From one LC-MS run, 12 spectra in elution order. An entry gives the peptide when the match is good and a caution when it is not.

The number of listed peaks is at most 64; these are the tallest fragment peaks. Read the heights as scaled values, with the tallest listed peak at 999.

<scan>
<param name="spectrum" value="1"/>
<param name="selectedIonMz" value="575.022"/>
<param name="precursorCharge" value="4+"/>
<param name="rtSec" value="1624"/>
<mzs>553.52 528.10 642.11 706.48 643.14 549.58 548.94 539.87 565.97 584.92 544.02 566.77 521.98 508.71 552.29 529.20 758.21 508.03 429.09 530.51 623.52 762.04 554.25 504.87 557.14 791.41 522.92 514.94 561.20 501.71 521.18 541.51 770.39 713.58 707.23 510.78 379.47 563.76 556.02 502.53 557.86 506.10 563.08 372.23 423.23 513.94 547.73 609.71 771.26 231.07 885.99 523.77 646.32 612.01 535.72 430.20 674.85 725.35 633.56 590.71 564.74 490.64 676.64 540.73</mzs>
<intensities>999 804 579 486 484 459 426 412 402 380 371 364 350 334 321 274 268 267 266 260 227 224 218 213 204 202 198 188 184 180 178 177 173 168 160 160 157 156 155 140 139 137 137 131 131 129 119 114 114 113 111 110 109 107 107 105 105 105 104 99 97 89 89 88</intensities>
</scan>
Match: (cam)-RSAGVDDQENWHEGKENIR, low, 55%
Annotated peaks:
- 584.92: y9(2+)
- 642.11: y10(2+)
- 706.48: y11(2+)
- 770.39: y12(2+)
- 552.29: y13(3+)
- 429.09: b4
- 528.10: b5
- 758.21: b7
- 508.71: b9(2+)
- 791.41: b13(2+)
- 430.20: b4+i
- 529.20: b5+i

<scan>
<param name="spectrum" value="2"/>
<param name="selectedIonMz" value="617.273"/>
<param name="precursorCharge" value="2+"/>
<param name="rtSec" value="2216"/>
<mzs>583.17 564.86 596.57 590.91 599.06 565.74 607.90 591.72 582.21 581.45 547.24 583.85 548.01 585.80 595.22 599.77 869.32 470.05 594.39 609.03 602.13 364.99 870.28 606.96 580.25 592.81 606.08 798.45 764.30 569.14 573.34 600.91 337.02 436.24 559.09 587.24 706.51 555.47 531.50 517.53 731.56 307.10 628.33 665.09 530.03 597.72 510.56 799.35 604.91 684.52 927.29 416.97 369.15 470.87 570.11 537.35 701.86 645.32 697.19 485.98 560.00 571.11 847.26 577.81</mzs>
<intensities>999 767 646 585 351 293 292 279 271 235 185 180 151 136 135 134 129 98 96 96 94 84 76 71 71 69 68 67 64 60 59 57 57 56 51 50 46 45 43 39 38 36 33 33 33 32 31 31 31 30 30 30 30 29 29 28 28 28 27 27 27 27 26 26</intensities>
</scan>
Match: (cam)-C(cam)FATQVYC(cam)K, low, 40%
Annotated peaks:
- 307.10: y2
- 470.05: y3
- 569.14: y4
- 697.19: y5
- 869.32: y7
- 364.99: b2
- 665.09: b5
- 764.30: b6
- 927.29: b7
- 337.02: a2
- 470.87: y3+i
- 570.11: y4+i
- 870.28: y7+i

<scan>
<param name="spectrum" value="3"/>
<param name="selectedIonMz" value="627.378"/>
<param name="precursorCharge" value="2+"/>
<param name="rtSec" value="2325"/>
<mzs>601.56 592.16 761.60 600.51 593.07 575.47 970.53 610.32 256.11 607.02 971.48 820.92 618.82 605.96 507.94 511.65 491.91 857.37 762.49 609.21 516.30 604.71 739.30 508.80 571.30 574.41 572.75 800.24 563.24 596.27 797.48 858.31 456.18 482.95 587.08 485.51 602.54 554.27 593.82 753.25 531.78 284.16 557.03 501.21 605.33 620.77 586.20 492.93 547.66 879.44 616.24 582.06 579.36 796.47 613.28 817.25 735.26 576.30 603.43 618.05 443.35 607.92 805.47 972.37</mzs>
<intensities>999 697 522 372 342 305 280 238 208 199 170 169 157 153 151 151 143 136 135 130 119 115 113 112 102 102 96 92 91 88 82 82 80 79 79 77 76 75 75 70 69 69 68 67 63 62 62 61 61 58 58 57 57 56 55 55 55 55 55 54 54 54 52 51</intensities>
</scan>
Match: (cam)-LILGGLEKPEK, low, 45%
Annotated peaks:
- 501.21: y4
- 800.24: y7
- 857.37: y8
- 970.53: y9
- 284.16: b2
- 753.25: b7
- 613.28: y5-NH3
- 256.11: a2
- 858.31: y8+i
- 971.48: y9+i

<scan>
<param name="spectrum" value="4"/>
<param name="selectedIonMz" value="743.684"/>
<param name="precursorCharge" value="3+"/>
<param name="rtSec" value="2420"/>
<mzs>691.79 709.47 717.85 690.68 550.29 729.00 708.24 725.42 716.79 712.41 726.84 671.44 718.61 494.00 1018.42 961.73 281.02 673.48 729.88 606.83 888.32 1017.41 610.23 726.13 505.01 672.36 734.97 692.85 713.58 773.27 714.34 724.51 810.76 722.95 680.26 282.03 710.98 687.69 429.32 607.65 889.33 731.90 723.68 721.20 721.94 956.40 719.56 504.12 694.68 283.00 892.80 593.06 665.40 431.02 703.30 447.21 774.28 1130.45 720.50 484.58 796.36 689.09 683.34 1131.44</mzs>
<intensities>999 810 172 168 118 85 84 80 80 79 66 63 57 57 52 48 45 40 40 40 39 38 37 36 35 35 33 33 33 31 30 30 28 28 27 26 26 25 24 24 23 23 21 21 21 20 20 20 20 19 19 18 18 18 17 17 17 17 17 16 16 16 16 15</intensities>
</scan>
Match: (cam)-HLHSTHSELLEDYYQSGR, medium, 65%; else H(cam)LHSTHSELLEDYYQSGR, very low, 15%; else HLH(cam)STHSELLEDYYQSGR, very low, 5%
The peaks do not settle the modification site.
Annotated peaks for the first candidate:
- 610.23: y5
- 773.27: y6
- 888.32: y7
- 1017.41: y8
- 1130.45: y9
- 550.29: b9(2+)
- 606.83: b10(2+)
- 671.44: b11(2+)
- 729.00: b12(2+)
- 774.28: y6+i
- 889.33: y7+i
- 1131.44: y9+i

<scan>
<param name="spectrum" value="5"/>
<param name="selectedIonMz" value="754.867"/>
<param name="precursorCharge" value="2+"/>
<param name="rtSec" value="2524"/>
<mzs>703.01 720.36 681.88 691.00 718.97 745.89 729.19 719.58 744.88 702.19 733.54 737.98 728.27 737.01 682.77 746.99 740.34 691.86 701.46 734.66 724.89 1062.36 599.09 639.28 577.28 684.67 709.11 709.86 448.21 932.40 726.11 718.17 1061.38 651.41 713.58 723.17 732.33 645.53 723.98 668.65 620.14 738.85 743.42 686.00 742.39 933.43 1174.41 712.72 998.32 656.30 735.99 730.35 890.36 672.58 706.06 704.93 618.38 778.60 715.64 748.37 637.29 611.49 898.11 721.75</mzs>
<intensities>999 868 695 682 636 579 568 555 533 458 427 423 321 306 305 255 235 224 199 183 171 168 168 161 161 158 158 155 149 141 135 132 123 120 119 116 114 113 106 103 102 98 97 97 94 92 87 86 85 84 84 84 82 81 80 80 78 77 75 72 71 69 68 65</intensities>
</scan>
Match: not identified

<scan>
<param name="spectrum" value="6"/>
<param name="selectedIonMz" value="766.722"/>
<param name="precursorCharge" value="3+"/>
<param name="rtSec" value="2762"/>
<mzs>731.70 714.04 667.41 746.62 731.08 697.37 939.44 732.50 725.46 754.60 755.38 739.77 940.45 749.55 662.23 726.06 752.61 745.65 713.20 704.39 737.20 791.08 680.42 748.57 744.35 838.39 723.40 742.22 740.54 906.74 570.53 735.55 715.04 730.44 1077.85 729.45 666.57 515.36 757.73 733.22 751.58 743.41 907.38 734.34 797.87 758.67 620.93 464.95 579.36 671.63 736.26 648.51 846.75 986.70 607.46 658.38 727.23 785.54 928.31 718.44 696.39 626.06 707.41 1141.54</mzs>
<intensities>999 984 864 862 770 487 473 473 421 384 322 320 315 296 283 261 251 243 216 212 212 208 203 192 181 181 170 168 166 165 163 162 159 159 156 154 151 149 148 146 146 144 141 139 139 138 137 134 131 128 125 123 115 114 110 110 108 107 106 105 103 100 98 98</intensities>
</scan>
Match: not identified

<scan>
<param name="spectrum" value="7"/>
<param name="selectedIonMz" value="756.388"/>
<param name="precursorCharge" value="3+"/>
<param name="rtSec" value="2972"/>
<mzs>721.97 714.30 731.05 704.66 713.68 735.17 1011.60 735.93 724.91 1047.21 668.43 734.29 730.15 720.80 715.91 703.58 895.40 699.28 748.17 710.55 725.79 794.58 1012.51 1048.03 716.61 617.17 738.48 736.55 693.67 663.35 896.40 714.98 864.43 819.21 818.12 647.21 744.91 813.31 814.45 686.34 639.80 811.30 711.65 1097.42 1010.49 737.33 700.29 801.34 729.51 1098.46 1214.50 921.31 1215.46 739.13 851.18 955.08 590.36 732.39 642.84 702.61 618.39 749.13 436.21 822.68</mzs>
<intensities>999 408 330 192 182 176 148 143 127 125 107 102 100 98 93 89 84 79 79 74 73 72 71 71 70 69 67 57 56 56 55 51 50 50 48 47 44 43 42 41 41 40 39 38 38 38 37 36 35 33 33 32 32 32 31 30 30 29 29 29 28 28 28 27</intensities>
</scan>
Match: (cam)-AGESVLVHGASGGVGLATC(cam)QIAR, low, 60%; else AGESVLVH(cam)GASGGVGLATC(cam)QIAR, very low, 5%; else AGE(cam)SVLVHGASGGVGLATC(cam)QIAR, very low, 5%
The peaks do not settle the modification site.
Annotated peaks for the first candidate:
- 647.21: y5
- 639.80: b14(2+)
- 668.43: b15(2+)
- 724.91: b16(2+)
- 955.08: b20(2+)
- 1011.60: b21(2+)
- 1047.21: b22(2+)
- 715.91: b16-H2O(2+)
- 713.68: y22(3+) or b7

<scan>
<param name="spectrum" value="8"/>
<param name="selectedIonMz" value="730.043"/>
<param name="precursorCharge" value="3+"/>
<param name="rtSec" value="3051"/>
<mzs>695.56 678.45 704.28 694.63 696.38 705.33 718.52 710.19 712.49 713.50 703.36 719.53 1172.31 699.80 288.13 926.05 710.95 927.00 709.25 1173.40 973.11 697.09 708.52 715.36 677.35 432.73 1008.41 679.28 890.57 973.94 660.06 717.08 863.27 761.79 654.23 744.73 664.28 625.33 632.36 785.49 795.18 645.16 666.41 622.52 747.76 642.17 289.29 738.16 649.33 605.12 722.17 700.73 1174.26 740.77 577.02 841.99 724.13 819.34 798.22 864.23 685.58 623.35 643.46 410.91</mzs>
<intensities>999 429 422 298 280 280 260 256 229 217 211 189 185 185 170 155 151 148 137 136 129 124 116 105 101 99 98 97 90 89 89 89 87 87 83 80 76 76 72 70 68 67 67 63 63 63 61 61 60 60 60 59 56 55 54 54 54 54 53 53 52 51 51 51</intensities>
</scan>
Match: (cam)-AVRPPVPAVDFTNTQEAYR, very low, 35%
Annotated peaks:
- 666.41: y5
- 677.35: b6
- 654.23: b12(2+)
- 761.79: b14(2+)
- 890.57: b16(2+)
- 926.05: b17(2+)
- 724.13: p-H2O(3+)

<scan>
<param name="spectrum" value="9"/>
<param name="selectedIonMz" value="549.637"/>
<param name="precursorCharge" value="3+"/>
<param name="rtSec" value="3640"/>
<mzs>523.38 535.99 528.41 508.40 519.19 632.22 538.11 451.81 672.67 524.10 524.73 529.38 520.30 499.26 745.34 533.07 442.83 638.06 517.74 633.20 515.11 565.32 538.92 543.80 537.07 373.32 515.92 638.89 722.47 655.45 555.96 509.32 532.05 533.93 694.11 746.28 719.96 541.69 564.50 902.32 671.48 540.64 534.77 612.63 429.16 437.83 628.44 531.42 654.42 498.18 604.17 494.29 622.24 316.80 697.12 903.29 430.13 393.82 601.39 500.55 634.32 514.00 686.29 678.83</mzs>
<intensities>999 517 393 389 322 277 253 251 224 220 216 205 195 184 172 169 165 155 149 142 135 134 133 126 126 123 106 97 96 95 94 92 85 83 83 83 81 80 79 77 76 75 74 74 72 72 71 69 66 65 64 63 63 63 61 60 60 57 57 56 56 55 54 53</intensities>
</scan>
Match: none found

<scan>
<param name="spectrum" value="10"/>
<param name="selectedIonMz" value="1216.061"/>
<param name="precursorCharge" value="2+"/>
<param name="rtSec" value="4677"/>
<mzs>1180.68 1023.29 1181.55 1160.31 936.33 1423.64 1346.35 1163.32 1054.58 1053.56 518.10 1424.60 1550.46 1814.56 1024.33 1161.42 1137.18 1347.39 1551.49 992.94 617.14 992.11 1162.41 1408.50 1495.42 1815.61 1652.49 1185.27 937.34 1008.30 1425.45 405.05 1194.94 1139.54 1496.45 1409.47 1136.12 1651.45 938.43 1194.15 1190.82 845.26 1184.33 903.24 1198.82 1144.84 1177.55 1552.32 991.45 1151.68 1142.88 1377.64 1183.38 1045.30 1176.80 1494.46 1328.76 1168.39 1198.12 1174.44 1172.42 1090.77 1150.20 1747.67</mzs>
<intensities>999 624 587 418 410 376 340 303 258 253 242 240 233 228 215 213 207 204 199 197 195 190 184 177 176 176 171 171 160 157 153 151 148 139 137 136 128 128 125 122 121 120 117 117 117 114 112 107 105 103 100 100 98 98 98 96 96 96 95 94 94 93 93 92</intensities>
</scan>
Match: (cam)-FAELVYTGFWHSPEC(cam)EFVR, medium, 70%
Annotated peaks:
- 936.33: y7
- 1023.29: y8
- 1160.31: y9
- 1346.35: y10
- 1550.46: y12
- 1651.45: y13
- 1814.56: y14
- 405.05: b3
- 518.10: b4
- 617.14: b5
- 1408.50: b11
- 1495.42: b12
- 937.34: y7+i
- 1024.33: y8+i
- 1161.42: y9+i
- 1347.39: y10+i
- 1409.47: b11+i
- 1496.45: b12+i
- 1551.49: y12+i
- 1815.61: y14+i

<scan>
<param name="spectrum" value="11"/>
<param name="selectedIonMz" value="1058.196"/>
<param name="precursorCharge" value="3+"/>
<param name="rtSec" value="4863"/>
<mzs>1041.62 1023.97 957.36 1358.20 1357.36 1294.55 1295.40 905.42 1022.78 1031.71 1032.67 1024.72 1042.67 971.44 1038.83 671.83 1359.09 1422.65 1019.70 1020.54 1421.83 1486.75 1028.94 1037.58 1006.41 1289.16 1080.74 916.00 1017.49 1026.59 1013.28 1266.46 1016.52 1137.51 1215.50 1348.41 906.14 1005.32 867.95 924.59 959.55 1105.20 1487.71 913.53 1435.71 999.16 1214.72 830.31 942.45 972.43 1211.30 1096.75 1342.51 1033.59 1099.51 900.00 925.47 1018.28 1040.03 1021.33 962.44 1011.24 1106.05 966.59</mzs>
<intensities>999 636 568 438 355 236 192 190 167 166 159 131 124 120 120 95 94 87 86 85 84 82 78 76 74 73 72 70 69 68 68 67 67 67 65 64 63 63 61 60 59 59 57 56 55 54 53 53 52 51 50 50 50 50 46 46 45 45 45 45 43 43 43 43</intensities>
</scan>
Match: (cam)-GSEEPPVFLEIHYMGSPNATEAPLVFVGK, very low, 30%
Annotated peaks:
- 1486.75: y15
- 1080.74: y20(2+)
- 1357.36: y25(2+)
- 905.42: y25(3+)
- 1421.83: y26(2+)
- 916.00: b16(2+)
- 1435.71: b26(2+)
- 671.83: y13(2+) or y19-H2O(3+)
- 1487.71: y15+i

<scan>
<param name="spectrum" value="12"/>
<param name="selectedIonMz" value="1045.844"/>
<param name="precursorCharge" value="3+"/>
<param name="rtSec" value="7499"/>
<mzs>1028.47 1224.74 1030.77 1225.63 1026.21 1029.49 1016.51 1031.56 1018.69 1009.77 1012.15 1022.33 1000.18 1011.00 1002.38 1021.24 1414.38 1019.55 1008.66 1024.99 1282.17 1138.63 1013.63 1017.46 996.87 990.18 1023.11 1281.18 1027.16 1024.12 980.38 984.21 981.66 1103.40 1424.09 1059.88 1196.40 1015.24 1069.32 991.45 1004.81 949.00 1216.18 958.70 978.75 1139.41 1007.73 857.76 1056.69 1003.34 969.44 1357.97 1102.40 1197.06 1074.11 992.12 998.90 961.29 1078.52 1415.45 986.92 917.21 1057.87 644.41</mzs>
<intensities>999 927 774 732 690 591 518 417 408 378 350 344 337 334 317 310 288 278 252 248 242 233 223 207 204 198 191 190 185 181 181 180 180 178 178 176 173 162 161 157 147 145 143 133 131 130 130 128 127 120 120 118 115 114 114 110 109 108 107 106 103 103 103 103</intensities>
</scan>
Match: unidentified

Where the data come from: Sample conditions: material: liver. Digestion was done with trypsin. The spectra were recorded with CID fragmentation. Low-resolution MS/MS; allow 0.5 m/z on fragment masses.